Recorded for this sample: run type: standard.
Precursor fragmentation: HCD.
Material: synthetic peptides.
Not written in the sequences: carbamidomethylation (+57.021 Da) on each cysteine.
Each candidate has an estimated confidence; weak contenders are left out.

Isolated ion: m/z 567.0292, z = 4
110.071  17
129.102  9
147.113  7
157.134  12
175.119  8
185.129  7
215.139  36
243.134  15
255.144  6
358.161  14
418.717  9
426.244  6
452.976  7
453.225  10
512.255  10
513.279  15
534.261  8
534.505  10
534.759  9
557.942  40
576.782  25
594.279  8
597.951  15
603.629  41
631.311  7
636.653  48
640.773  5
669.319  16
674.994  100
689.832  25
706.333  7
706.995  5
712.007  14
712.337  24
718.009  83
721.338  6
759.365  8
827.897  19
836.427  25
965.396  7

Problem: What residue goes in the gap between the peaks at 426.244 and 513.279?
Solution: A gap of 87.035 fits serine (S), residue mass 87.032.

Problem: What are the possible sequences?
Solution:
- LEDVHHRPECRPPESPGPR	0.99

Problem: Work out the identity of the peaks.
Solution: 175.119: y1, 426.244: y4, 513.279: y5, 836.427: y8, 418.717: y8^2, 576.782: y10^2, 689.832: y12^2, 512.255: y13^3, 557.942: y14^3, 603.629: y15^3, 636.653: y16^3, 674.994: y17^3, 718.009: y18^3, 243.134: b2, 358.161: b3, 255.144: y2-NH3, 759.365: y13-NH3^2, 827.897: y14-NH3^2, 706.333: b11-H2O^2, 215.139: a2, 110.071: imm(H)

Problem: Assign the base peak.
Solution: At m/z 674.994 the ion is y17^3, which denotes the last 17 residues (DVHHRPECRPPESPGPR), charge 3+.